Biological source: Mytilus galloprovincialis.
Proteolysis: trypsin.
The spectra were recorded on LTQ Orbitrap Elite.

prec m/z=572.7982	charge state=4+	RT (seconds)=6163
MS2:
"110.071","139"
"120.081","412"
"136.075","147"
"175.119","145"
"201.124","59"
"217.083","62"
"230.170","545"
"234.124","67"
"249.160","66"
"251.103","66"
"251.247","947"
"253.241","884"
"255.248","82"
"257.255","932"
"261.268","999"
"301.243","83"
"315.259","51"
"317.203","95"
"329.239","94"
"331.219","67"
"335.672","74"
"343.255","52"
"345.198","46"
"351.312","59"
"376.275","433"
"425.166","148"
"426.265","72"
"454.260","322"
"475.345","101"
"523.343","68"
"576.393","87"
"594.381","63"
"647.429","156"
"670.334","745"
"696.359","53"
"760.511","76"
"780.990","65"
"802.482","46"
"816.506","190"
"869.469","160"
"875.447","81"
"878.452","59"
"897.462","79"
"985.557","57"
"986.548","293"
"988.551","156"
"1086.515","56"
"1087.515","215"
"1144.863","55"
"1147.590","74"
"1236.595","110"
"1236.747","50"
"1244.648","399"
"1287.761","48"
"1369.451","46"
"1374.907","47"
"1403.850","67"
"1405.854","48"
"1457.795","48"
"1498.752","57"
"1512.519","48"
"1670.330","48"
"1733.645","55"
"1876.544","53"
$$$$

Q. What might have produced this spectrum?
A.
1. (+229.16)-SHTDINFPDYSSYK(+229.16)R, 0.99

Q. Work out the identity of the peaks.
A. 175.119 y1; 1147.590 y7; 1244.648 y8; 696.359 y9^2+; 317.203 b1; 454.260 b2; 670.334 b4; 335.672 b4^2+; 897.462 b6; 426.265 a2; 869.469 a6; 110.071 immonium H; 120.081 immonium F; 136.075 immonium Y; 230.170 cleaved tag

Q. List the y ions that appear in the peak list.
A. y1, y7, y8 and y9.

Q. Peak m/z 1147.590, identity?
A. The ion at m/z 1147.590 is y7, corresponding to the last 7 residues (DYSSYKR), charge 1+.